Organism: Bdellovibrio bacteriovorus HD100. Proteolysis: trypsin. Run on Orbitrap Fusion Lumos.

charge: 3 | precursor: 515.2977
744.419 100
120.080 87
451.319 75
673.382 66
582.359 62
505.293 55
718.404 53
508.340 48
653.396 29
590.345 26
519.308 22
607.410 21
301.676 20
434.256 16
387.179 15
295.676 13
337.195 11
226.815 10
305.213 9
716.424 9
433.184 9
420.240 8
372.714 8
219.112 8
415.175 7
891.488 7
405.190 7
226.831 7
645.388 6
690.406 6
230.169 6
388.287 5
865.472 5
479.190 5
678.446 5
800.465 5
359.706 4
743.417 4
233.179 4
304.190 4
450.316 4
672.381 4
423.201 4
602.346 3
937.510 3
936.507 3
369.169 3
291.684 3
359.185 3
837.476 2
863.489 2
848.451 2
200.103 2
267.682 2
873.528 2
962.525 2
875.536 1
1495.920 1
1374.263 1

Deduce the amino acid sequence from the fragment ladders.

A precursor at m/z 515.2977 with charge 3+ means a neutral mass of 1542.871 Da.

y series, C-terminal residue first, counted from water plus a proton (19.018):
y1 451.319: +432.301 = K(+304.21)
y2 582.359: +131.040 = M
y3 653.396: +71.037 = A
y4 800.465: +147.069 = F
Step from the last y ion to MH+: 743.41 = unidentified residues

b ladder as read from the N-terminus, with a proton (1.007) as the base:
b1 434.256: +433.249 = E with the terminal +304.21
b2 505.293: +71.037 = A
b3 602.346: +97.053 = P
b4 673.382: +71.036 = A
b5 744.419: +71.037 = A
b6 891.488: +147.069 = F
b7 962.525: +71.037 = A
Interval from the last b ion to the full peptide (MH+ less H2O): 563.34 = perhaps K(+304.21) + M (order unknown)

matched_peptide = (+304.21)-EAPAAFAMK(+304.21); calculated_mass = 1542.873 Da.

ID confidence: very high
Peaks accounted for: 120.08 = imm. F; 219.11 = int(AF); 291.68 = y2++; 305.21 = tag ion; 434.26 = b1+; 451.32 = y1+; 505.29 = b2+; 582.36 = y2+; 602.35 = b3+; 645.39 = a4+; 653.40 = y3+; 673.38 = b4+; 716.42 = a5+; 744.42 = b5+; 800.47 = y4+; 863.49 = a6+; 891.49 = b6+; 962.53 = b7+
Probable co-eluting peptide: (+304.21)-DVAQFAVGK(+304.21), 3+, precursor 514.98. Ions: 508.34 = y2+; 519.31 = b2+; 590.35 = b3+; 607.41 = y3+; 678.45 = y4+; 718.40 = b4+; 865.47 = b5+; 936.51 = b6+